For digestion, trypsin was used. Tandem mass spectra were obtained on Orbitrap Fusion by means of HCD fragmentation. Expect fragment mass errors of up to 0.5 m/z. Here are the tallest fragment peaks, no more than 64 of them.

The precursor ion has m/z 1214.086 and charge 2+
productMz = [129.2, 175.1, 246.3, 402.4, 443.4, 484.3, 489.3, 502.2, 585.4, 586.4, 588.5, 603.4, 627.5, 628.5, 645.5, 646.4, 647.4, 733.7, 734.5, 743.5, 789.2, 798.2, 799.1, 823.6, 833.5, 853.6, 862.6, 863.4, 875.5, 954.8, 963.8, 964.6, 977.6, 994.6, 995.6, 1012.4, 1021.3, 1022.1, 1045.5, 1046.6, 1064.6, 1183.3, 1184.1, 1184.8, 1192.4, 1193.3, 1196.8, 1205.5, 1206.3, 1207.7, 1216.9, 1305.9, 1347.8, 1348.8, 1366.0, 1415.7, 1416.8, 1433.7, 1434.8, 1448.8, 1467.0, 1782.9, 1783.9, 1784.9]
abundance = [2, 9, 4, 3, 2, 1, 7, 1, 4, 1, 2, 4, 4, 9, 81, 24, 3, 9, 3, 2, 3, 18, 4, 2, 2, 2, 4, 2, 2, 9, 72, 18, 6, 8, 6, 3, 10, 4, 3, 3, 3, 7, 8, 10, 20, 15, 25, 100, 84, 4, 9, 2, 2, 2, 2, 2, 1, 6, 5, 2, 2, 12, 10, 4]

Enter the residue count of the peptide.
Length: 22 residues.

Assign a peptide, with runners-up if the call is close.
GLSEDTTEETLKESFDGSVRAR
Certainty: very strong
Other possibilities: none in contention

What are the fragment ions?
175.1: y1
246.3: y2
402.4: y3
502.2: b5
585.4: b6-H2O
586.4: b6-H2O 13C
603.4: b6
627.5: y6-H2O
628.5: y6-NH3
645.5: y6
646.4: y6 13C
733.7: y13^2+
743.5: y7-NH3
798.2: y14^2+
833.5: b8
862.6: y15^2+
963.8: y17^2+
977.6: y9-NH3
994.6: y9
1021.3: y18^2+
1045.5: b10-H2O
1046.6: b10-H2O 13C
1205.5: precursor-H2O^2+
1347.8: y12-NH3
1348.8: y12-NH3 13C
1415.7: b13-H2O
1433.7: b13
1434.8: b13 13C
1448.8: y13-NH3
1782.9: b16
1783.9: b16 13C

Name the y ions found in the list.
y1, y2, y3, y6, y9, y13, y14, y15, y17 and y18.

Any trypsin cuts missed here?
The enzyme failed to cut after K12 and R20, giving a count of 2.

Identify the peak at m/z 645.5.
Ion y6 is the peak at m/z 645.5: the last 6 residues (GSVRAR), charge 1+.